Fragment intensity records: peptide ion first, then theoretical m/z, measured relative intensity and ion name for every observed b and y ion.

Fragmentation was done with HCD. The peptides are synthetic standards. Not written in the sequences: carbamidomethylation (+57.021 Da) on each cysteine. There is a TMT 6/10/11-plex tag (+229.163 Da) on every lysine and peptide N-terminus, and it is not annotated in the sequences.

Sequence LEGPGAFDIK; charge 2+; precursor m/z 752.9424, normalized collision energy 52
343.254	100	b1
376.276	55	y1
472.297	61	b2
489.360	37	y2
529.318	26	b3
604.387	6	y3
626.371	4	b4
683.393	18	b5
751.455	2	y4
754.430	6	b6
901.498	1	b7
1016.525	4	b8

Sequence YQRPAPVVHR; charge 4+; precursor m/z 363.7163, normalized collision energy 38
156.593	8	y2^2+
175.119	59	y1
206.127	2	y3^2+
304.187	1	y5^2+
312.178	46	y2
339.200	59	b3^2+
339.706	25	y6^2+
387.727	21	b4^2+
388.232	9	y7^2+
393.234	11	b1
411.246	38	y3
423.245	100	b5^2+
471.772	14	b6^2+
510.315	6	y4
521.292	9	b2
607.367	2	y5
678.405	1	y6
774.446	2	b4
775.457	2	y7

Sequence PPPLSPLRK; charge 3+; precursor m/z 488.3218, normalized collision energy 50
266.692	2	y2^2+
327.223	72	b1
371.760	4	y4^2+
376.276	100	y1
424.276	10	b2
520.345	13	y7^2+
532.377	4	y2
568.871	7	y8^2+
634.413	15	b4
721.445	9	b5
742.514	10	y4
829.546	8	y5
942.630	5	y6
1039.682	24	y7
1136.735	32	y8

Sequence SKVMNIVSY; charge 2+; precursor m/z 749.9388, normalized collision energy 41
182.081	5	y1
269.113	4	y2
317.202	2	b1
452.788	24	b4^2+
509.810	100	b5^2+
566.352	13	b6^2+
615.886	3	b7^2+
674.460	5	b2
773.529	4	b3
904.569	3	b4
1018.612	13	b5
1131.696	1	b6

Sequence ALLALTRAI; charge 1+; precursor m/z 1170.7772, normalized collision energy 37
301.207	39	b1
359.240	8	y3
414.291	79	b2
460.288	8	y4
527.375	84	b3
573.372	5	y5
598.413	100	b4
644.409	6	y6
711.497	53	b5
757.493	3	y7
812.544	16	b6
968.645	18	b7